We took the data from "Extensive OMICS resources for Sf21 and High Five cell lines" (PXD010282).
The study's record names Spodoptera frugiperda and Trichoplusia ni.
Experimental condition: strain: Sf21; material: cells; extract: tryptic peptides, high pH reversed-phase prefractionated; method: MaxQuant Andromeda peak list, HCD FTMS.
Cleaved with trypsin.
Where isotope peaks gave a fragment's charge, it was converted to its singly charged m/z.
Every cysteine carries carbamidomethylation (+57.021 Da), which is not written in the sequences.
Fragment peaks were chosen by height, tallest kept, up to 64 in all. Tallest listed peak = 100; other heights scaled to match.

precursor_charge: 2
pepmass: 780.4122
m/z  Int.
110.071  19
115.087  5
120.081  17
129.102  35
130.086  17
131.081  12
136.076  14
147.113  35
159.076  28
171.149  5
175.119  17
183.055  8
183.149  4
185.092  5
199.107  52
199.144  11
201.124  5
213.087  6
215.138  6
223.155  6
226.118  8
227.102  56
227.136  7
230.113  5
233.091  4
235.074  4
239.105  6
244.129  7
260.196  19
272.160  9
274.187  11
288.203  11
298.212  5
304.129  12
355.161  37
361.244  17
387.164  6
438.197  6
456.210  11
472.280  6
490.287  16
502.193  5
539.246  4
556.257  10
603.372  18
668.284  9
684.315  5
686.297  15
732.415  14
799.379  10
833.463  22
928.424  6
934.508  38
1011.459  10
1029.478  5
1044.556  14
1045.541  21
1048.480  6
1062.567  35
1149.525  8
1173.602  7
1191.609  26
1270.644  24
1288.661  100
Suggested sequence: SAIPEQTTEIETLK - 99%
Modified residues: none
Elemental formula: C67H114N16O26
Theoretical neutral mass: 1558.8090 Da
Matched intensity: 71%
Residues whose order the peaks leave open: S1-A2
Fragment matches:
y1-H2O: 129.102
y1-NH3: 130.086
a2: 131.081
y1: 147.113
b2: 159.076
int. PE-CO: 199.107
int. TL: 215.138
int. PE: 227.102
int. QT: 230.113
y2: 260.196
b3: 272.160
int. PEQ: 355.161
y3: 361.244
int. PEQT: 456.210
y4-H2O: 472.280
y4: 490.287
y5: 603.372
int. PEQTTE: 686.297
y6: 732.415
y7: 833.463
y8: 934.508
y9-H2O: 1044.556
y9-NH3: 1045.541
y9: 1062.567
y10-H2O: 1173.602
y10: 1191.609
y11-H2O: 1270.644
y11: 1288.661